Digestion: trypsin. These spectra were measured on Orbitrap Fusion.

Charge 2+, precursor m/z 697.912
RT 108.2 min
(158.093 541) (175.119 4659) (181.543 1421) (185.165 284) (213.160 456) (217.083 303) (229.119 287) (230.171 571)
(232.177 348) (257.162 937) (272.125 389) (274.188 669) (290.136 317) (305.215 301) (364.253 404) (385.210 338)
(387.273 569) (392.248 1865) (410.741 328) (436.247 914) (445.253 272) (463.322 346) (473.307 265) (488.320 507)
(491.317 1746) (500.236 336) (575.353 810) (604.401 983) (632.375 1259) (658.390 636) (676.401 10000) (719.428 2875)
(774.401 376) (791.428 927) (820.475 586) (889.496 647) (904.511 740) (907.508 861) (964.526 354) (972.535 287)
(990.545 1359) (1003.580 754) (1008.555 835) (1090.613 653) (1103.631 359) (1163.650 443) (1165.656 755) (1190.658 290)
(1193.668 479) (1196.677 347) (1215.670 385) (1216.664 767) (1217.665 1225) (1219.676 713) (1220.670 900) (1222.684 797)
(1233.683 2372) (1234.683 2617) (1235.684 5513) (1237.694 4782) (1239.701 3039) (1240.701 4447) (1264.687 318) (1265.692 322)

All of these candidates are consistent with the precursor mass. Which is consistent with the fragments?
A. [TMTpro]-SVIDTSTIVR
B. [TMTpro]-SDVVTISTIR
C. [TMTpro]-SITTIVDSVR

A

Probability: 99%
Interpreted peaks:
- 676.401: y6
- 175.119: y1
- 719.428: b4
- 392.248: b1
- 491.317: b2
- 990.545: b7-H2O
- 604.401: b3
- 257.162: y2-NH3
- 791.428: y7
- 907.508: b6
- 1008.555: b7
- 575.353: y5
- 1003.580: y9
- 904.511: y8
- 274.188: y2
- 889.496: b6-H2O
- 658.390: y6-H2O
- 820.475: b5
- 387.273: y3
- 158.093: y1-NH3
- 488.320: y4
- 213.160: internal-VI
- 364.253: a1
- 272.125: internal-TST-H2O
- 774.401: y7-NH3
- 1103.631: b8-H2O
- 463.322: a2
- 290.136: internal-TST
- 217.083: internal-DT
- 305.215: tag ion
- 229.119: internal-ID
- 185.165: internal-VI-CO
- 473.307: b2-H2O